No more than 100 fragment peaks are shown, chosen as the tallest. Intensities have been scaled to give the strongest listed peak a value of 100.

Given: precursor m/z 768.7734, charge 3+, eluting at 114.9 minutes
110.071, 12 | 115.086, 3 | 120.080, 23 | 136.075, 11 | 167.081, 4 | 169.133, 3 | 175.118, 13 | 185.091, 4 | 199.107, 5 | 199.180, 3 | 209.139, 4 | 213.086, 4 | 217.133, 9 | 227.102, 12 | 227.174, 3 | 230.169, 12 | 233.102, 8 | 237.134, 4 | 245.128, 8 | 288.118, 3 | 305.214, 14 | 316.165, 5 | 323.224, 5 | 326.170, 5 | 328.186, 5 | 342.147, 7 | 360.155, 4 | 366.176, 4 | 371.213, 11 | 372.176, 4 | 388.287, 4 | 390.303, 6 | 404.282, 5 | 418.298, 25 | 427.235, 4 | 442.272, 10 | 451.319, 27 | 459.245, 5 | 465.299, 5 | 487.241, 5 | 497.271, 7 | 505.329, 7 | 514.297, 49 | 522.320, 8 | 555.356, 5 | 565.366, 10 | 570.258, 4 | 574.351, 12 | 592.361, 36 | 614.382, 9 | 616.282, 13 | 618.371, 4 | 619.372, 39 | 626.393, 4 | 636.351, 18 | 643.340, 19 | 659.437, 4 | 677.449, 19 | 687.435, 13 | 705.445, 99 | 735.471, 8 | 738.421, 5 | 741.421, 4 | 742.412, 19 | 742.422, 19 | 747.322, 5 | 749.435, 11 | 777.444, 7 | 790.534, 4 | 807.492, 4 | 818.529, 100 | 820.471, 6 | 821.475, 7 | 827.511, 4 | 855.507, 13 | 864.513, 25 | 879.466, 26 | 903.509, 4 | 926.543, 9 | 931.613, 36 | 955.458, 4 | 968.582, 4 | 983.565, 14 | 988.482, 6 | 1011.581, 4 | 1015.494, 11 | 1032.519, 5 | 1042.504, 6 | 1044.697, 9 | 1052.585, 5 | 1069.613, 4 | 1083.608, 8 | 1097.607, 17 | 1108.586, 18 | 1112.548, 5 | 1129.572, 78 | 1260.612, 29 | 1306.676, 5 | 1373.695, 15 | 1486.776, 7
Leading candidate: [TMTpro]-LSSLIILMPH[Oxidation]HVEPLER (0.98)
PTMs: a TMTpro tag on the N-terminus and oxidation on H10; Precursor error: -0.5 ppm; Organism: Mus musculus; Observed mass: 2303.298 Da; Order not shown by the fragments: P14-E16
Peaks accounted for: imm. H 110.071, y1 175.118, EP-CO internal 199.107, LI-CO internal 199.180, HV-CO internal 209.139, EP internal 227.102, LI internal 227.174, HV internal 237.134, intact tag 305.214, VEP internal 326.170, HVE internal 366.176, a1 390.303, b1 418.298, PH[Oxidation]HV internal 487.241, y4-NH3 497.271, b2 505.329, y4 514.297, b3-H2O 574.351, b3 592.361, PH[Oxidation]HVE internal 616.282, y5 643.340, a4 677.449, b4-H2O 687.435, b4 705.445, y6 742.412, a5 790.534, b5 818.529, y7 879.466, b6 931.613, y8-NH3 1015.494, y8 1032.519, b7 1044.697, y9-NH3 1112.548, y9 1129.572, y10 1260.612, y11 1373.695, y12 1486.776

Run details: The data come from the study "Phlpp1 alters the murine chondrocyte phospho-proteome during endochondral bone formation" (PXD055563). The biological material was derived from Mus musculus. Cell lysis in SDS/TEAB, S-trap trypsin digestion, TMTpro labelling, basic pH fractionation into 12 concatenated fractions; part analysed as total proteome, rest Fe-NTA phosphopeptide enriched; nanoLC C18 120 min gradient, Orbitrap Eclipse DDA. The sample: material: chondrocytes; extract: total protein (unenriched); fraction: 10. The digest was prepared with trypsin.